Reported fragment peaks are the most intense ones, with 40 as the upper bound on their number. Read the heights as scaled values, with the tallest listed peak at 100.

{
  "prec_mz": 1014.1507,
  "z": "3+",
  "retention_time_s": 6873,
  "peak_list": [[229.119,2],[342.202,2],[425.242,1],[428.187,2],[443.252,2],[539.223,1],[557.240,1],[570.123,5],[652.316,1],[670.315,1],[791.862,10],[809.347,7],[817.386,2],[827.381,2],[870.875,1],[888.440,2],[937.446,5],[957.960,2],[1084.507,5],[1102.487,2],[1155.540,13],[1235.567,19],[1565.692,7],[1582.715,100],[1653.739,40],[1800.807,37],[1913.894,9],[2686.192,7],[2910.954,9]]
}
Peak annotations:
y_7 809.347
y_8 +K 937.446
y_9 +F 1084.507
y_10 +A 1155.540
y_14 1582.715
y_14++ 791.862
y_15 +A 1653.739
y_15++ 827.381
y_16 +F 1800.807
y_17 +L 1913.894
y_22++ 1235.567
b_2 +DL 229.119
b_3 +L 342.202
b_4 +T 443.252
y_14-NH3 1565.692
b_4-H2O 425.242
PGDWTL internal 670.315
Assignment: DLLTQPGDWTLFAPTNDAFKGMTSEER
Reliability: 0.90
Chemical formula: C134H202N34O45S
Monoisotopic mass: 3039.4284 Da
Error: +0.6 ppm
Backbone bonds with an ion: 12 of 26
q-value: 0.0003
Source protein: Periostin (Postn, Q62009)
Location: 525-551
Protein's organism: Mus musculus
Order not fixed by the main ion series: D1-L2, P6-T10, P14-D17, G21-R27

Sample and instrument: The sample derives from Mus musculus. Recorded for this sample: strain: CBB6F1; material: mandible (dentary); genotype: wild type; treatment: post-mortem at 21 °C; time: 24 h post-mortem. Peptides were generated by digestion with trypsin. Acquisition was done on Q Exactive.